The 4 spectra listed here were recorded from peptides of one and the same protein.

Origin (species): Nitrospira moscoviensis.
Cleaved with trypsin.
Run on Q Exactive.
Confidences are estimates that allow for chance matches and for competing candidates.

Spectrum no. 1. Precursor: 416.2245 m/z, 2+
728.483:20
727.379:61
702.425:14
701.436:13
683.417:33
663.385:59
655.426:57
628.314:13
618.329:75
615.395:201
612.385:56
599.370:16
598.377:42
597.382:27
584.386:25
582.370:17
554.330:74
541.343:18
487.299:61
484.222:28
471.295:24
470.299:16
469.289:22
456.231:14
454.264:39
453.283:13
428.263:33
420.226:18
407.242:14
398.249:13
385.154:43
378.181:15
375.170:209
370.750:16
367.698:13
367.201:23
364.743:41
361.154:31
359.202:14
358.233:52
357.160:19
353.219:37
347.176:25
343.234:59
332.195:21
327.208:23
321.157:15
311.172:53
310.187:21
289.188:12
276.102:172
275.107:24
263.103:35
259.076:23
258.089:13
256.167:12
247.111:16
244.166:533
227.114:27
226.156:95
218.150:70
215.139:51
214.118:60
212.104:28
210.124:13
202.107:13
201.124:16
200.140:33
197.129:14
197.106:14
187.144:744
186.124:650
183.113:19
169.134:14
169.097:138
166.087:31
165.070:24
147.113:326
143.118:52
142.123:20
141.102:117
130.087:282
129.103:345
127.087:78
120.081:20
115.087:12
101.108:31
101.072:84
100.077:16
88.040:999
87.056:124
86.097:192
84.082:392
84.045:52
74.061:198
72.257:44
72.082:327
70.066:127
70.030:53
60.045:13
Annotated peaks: y1 +K at 147.11 | y2 +P at 244.17 | y3 +V at 343.23 | y4 +Q at 471.30 | y5 +M[Oxidation] at 618.33 | y6^2+ +V at 359.20 | b2 +NV at 214.12 | b3 +M[Oxidation] at 361.15 | y1-H2O at 129.10 | y1-NH3 at 130.09 | y2-H2O at 226.16 | y4-H2O at 453.28 | y4-NH3 at 454.26 | y5-CH4SO at 554.33 | a1 at 87.06 | a2 at 186.12 | int VM[Oxidation]Q at 375.17 | imm(P) at 70.07 | imm(V) at 72.08 | imm(Q-NH3) at 84.05 | imm(K-NH3) at 84.08 | imm(Q) at 101.07 | imm(K) at 101.11
Proposed peptide: NVM[Oxidation]QVPK [0.99]

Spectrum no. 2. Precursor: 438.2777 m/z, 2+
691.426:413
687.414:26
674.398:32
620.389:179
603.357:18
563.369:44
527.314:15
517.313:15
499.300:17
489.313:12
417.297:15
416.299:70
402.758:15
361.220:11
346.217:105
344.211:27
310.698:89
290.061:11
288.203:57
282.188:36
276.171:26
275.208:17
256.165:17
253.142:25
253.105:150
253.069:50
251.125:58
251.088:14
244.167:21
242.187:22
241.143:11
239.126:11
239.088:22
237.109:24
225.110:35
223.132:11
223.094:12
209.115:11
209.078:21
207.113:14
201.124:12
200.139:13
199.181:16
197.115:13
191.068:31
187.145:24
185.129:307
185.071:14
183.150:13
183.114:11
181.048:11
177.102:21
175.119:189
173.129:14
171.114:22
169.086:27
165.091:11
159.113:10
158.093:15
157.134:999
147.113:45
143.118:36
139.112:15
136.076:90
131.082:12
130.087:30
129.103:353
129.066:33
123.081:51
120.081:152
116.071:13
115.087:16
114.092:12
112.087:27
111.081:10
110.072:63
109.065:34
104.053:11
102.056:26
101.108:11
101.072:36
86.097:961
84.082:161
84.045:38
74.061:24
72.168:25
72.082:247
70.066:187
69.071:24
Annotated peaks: y1 +R at 175.12 | y2 +L at 288.20 | y3 +K at 416.30 | y4 +F at 563.37 | y4^2+ at 282.19 | y5 +G at 620.39 | y5^2+ at 310.70 | y6 +A at 691.43 | y6^2+ at 346.22 | y7^2+ +I at 402.76 | b2 +AI at 185.13 | b3 +A at 256.17 | y1-NH3 at 158.09 | y5-NH3 at 603.36 | y6-NH3 at 674.40 | a2 at 157.13 | int AG-CO at 101.07 | int AG at 129.07 | int KL at 242.19 | int FK at 276.17 | imm(K-NH3) at 84.08 | imm(L/I) at 86.10 | imm(K) at 101.11 | imm(R-NH3) at 112.09 | imm(F) at 120.08
Proposed peptide: AIAGFKLR [0.99]

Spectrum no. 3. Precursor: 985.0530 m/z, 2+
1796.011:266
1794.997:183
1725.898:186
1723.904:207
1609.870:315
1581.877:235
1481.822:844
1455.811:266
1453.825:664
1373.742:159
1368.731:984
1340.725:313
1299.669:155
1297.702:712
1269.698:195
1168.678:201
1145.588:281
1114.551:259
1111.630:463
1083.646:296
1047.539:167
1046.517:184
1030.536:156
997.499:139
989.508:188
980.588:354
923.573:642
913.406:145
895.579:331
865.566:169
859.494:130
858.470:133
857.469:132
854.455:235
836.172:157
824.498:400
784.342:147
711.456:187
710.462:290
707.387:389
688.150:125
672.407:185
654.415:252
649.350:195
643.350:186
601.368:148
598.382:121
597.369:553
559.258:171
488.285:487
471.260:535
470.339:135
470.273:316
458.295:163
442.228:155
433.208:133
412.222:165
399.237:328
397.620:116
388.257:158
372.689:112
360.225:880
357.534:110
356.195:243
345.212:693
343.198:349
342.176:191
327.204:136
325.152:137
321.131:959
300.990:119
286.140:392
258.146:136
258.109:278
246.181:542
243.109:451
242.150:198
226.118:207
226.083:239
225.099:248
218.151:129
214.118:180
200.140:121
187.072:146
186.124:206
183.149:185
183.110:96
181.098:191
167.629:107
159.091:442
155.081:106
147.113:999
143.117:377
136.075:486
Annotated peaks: y1 +K at 147.11 | y2 +V at 246.18 | y3 +N at 360.23 | y4 +Q at 488.29 | y5 +I at 601.37 | y6 +A at 672.41 | y8 +GE at 858.47 | y9 +M at 989.51 | y10 +G at 1046.52 | y11 +V at 1145.59 | b3 +LER at 399.24 | b5 +VV at 597.37 | b6 +L at 710.46 | b7 +N at 824.50 | b8 +V at 923.57 | b9 +G at 980.59 | b10 +M at 1111.63 | b12 +GE at 1297.70 | b12^2+ at 649.35 | b13 +A at 1368.73 | b14 +I at 1481.82 | b15 +Q at 1609.87 | b16 +N at 1723.90 | y3-NH3 at 343.20 | y4-H2O at 470.27 | y4-NH3 at 471.26 | a8 at 895.58 | a12 at 1269.70 | a14 at 1453.83 | a15 at 1581.88 | int NV-CO at 186.12 | int GE at 187.07 | int NV at 214.12 | int IQ at 242.15 | int QN at 243.11 | int GEA at 258.11 | int VLN at 327.20 | int QNV at 342.18 | int IQN at 356.20 | int EAIQ at 442.23
Proposed peptide: LERVVLNVGMGEAIQNVK [0.99]

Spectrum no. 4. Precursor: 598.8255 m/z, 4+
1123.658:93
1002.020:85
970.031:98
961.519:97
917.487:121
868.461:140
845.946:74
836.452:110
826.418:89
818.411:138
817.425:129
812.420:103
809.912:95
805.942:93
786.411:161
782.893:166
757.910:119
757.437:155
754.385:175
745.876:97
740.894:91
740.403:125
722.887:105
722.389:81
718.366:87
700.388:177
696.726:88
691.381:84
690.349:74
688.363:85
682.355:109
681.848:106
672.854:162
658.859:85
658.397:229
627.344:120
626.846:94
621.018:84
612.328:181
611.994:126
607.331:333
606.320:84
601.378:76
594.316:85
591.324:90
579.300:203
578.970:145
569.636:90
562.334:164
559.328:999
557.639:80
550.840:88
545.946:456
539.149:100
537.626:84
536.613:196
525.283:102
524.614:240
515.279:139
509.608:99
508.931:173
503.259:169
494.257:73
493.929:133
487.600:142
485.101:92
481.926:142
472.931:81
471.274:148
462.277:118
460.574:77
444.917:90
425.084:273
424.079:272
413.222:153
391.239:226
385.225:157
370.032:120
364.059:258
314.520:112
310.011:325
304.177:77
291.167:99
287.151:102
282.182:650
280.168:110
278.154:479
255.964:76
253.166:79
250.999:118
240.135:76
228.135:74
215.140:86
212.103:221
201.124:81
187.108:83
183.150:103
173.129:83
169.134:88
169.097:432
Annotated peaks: y2 +MK at 278.15 | y3 +L at 391.24 | y4 +A at 462.28 | y5 +P at 559.33 | y5^2+ at 280.17 | y6 +V at 658.40 | b2 +FR at 304.18 | b7^2+ at 471.27 | b7^3+ at 314.52 | b10^2+ +M[Oxidation]YQ at 690.35 | b10^3+ at 460.57 | b11^2+ +Q at 754.39 | b11^3+ at 503.26 | b12^2+ +Q at 818.41 | b12^3+ at 545.95 | b13^3+ +V at 578.97 | b14^2+ +V at 917.49 | b14^3+ at 611.99 | b2-NH3 at 287.15 | b10-NH3^2+ at 681.85 | b11-NH3^2+ at 745.88 | precursor-H2O^4+ at 594.32 | int PAL at 282.18 | int PALM at 413.22 | b13^3+ isotope at 579.30 | b14^3+ isotope at 612.33 | b10-NH3^2+ isotope at 682.36
Proposed peptide: FRPRLRDM[Oxidation]YQQQVVPALMK [0.99]

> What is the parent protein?
Large ribosomal subunit protein uL5 (rplE, A0A0K2G9J7).

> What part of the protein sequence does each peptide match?
FRPRLRDMYQQQVVPALMK (36-54), NVMQVPK (60-66), LERVVLNVGMGEAIQNVK (67-84), AIAGFKLR (109-116).

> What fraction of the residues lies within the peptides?
52 of 215 residues, which is 24%.